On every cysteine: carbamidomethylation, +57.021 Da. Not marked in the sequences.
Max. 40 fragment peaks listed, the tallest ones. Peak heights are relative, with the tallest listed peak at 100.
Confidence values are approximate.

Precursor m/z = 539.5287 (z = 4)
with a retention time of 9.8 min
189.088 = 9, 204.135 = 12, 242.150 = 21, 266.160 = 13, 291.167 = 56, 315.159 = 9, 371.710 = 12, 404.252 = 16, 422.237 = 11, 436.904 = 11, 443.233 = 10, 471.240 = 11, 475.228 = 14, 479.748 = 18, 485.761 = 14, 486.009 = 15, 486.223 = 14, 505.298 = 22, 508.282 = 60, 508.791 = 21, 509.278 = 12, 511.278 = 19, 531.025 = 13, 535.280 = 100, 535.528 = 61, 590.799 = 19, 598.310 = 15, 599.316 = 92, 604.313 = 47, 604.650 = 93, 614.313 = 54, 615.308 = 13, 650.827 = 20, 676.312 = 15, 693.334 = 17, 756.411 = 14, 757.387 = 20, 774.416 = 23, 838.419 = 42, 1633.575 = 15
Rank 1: DTKPNHHKPSSAVNHTISGK
Match confidence: 0.99
Modifications: none
Formula: C91H147N31O30
Bond coverage: 11 of 19
Source protein: Protein Jumonji (JARID2, Q92833)
Protein positions: 359-378
Protein's organism: Homo sapiens
Order not shown by the fragments: D1-K3, P4-H6, H7-K8, P9-S11, G19-K20
Peaks accounted for: 189.088: a2 | 204.135: y2 | 266.160: internal HK | 291.167: y3 | 404.252: y4 | 471.240: b8-NH3²⁺ | 479.748: b8²⁺ | 486.223: internal PNHH | 505.298: y5 | 535.280: prec-NH3⁴⁺ | 535.528: prec-NH3⁴⁺ M+1 | 590.799: y12-NH3²⁺ | 599.316: y12²⁺ | 604.313: y17³⁺ | 604.650: y17³⁺ M+1 | 615.308: b11²⁺ | 650.827: b12²⁺ | 676.312: b6-NH3 | 693.334: b6 | 756.411: y7 | 757.387: b14²⁺

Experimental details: Biological source: Homo sapiens. The sample was digested using trypsin. Ion dissociation was performed by HCD.